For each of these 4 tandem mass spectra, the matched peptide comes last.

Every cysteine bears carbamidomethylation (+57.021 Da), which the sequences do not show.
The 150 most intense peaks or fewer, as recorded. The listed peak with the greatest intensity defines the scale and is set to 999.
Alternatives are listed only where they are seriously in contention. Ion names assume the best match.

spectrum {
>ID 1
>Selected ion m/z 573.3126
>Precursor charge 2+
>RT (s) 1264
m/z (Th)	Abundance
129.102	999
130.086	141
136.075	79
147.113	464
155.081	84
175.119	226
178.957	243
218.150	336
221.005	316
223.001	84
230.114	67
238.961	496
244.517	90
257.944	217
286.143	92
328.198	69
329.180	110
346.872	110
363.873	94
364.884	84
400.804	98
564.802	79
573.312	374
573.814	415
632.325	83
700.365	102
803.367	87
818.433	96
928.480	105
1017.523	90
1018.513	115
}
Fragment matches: 129.102 is y1-H2O, 130.086 is y1-NH3, 147.113 is y1, 218.150 is y2, 230.114 is AAS internal, 286.143 is VEG internal, 328.198 is b4, 329.180 is y3-H2O, 564.802 is p-NH3(2+), 573.312 is p(2+), 573.814 is p(2+) iso1, 632.325 is y6, 700.365 is b8, 818.433 is y8, 928.480 is b10, 1017.523 is y11
Candidate sequences: {"KGAASVEGVEAK": "99%"}

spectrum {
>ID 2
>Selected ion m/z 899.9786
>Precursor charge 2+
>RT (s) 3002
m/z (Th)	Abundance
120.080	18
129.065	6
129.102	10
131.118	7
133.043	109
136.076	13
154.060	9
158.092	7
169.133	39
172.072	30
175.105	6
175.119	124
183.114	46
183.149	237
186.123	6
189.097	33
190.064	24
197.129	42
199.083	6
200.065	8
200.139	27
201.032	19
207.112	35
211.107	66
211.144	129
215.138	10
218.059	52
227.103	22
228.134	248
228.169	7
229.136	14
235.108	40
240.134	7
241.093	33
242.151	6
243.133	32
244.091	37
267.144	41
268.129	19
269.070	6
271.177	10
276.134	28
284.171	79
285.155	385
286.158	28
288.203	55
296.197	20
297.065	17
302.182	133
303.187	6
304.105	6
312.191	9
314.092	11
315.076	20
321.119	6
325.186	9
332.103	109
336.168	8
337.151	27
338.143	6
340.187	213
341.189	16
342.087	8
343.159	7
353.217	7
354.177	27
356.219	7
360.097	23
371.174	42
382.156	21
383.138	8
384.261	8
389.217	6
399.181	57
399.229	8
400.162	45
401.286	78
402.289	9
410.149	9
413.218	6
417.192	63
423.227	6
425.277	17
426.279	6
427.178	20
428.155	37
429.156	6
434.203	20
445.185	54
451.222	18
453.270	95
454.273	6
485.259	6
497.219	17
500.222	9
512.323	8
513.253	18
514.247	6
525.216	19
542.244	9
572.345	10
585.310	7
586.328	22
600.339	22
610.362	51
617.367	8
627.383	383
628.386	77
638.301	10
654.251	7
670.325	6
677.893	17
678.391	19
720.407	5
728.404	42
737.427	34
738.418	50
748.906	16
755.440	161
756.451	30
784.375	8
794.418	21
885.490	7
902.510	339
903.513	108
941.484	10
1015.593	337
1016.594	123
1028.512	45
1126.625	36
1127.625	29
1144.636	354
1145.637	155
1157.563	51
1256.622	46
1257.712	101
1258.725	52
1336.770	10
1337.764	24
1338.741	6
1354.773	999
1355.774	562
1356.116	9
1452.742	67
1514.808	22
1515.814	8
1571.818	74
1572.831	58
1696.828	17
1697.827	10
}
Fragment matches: 120.080 is imm(F), 133.043 is imm(C(cam)), 158.092 is y1-NH3, 172.072 is NG internal, 175.119 is y1, 183.149 is PI-CO internal, 190.064 is GC-CO internal, 200.139 is a2, 211.107 is b2-NH3, 211.144 is PI internal, 215.138 is IE-CO internal, 218.059 is GC internal, 227.103 is PE internal, 228.134 is b2, 229.136 is b2 iso1, 243.133 is IE internal, 267.144 is b3-H2O, 268.129 is b3-NH3, 271.177 is y2-NH3, 276.134 is FQ internal, 285.155 is b3, 286.158 is b3 iso1, 288.203 is y2, 332.103 is NGC internal, 340.187 is PIE internal, 341.189 is PIE internal iso1, 356.219 is IEL internal, 371.174 is CPI internal, 384.261 is y3-NH3, 389.217 is LFQ internal, 401.286 is y3, 402.289 is y3 iso1, 417.192 is a4, 427.178 is b4-H2O, 428.155 is b4-NH3, 429.156 is NGCP internal, 445.185 is b4, 453.270 is PIEL internal, 454.273 is PIEL internal iso1, 512.323 is y4-H2O, 514.247 is a5, 525.216 is b5-NH3, 542.244 is b5, 600.339 is PIELF internal, 610.362 is y5-NH3, 627.383 is y5, 628.386 is y5 iso1, 638.301 is b6-NH3, 677.893 is y11(2+), 678.391 is y11(2+) iso1, 737.427 is y6-H2O, 738.418 is y6-NH3, 748.906 is y12-H2O(2+), 755.440 is y6, 885.490 is y7-NH3, 902.510 is y7, 903.513 is y7 iso1, 1015.593 is y8, 1016.594 is y8 iso1, 1126.625 is y9-H2O, 1127.625 is y9-H2O iso1, 1144.636 is y9, 1145.637 is y9 iso1, 1257.712 is y10, 1258.725 is y10 iso1, 1336.770 is y11-H2O, 1354.773 is y11, 1355.774 is y11 iso1, 1514.808 is y12, 1515.814 is y12 iso1, 1571.818 is y13, 1572.831 is y13 iso1
Candidate sequences: {"LNGCPIELFQPEILR": "99%"}

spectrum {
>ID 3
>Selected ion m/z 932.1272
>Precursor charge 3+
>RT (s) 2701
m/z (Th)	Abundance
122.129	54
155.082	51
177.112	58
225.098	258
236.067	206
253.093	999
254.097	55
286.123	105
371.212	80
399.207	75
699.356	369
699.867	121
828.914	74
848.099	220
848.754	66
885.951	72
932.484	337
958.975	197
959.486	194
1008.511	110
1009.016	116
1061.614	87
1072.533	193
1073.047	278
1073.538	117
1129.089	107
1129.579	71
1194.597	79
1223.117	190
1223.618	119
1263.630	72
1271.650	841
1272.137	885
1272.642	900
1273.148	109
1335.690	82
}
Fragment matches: 155.082 is PG internal, 225.098 is a2, 253.093 is b2, 254.097 is b2 iso1, 286.123 is PGM internal, 399.207 is PGMI internal, 699.356 is y12(2+), 828.914 is y15(2+), 848.099 is y23(3+), 958.975 is y17(2+), 1008.511 is y18(2+), 1009.016 is y18(2+) iso1, 1072.533 is y19(2+), 1129.089 is y20(2+), 1194.597 is y21(2+), 1223.117 is y22(2+), 1223.618 is y22(2+) iso1, 1271.650 is y23(2+)
Candidate sequences: {"DHPGMIQVFLGSDGVRDVENNELPR": "90%"}

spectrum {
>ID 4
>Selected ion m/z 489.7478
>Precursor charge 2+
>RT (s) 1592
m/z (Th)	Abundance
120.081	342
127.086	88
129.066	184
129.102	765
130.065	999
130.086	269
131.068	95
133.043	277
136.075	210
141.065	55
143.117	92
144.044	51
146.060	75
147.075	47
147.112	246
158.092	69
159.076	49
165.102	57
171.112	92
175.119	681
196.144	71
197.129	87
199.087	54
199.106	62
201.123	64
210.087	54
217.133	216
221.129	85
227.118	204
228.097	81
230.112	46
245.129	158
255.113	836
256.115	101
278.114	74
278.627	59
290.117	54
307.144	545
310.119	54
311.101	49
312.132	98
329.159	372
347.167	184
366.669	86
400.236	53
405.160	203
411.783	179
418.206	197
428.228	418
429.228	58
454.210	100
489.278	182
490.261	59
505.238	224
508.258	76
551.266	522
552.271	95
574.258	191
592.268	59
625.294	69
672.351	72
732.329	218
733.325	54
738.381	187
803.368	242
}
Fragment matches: 120.081 is imm(F), 129.102 is y1-H2O, 130.086 is y1-NH3, 133.043 is imm(C(cam)), 147.112 is y1, 290.117 is y2-NH3, 307.144 is y2, 400.236 is a3, 405.160 is PFC internal, 428.228 is b3, 429.228 is b3 iso1, 454.210 is y3, 508.258 is b4-NH3, 551.266 is y4, 552.271 is y4 iso1, 672.351 is b5
Candidate sequences: {"QWLPFCK": "90%"}

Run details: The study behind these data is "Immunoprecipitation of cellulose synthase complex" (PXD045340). Species: Arabidopsis thaliana. Sample conditions: material: seedlings; genotype: expressing LTi6b-GFP; treatment: control bait LTi6b-GFP; time: 10 days old; extract: GFP-Trap immunoprecipitation, on-bead trypsin digest. Digestion protease: trypsin. Instrument: Q Exactive (fragmentation by HCD).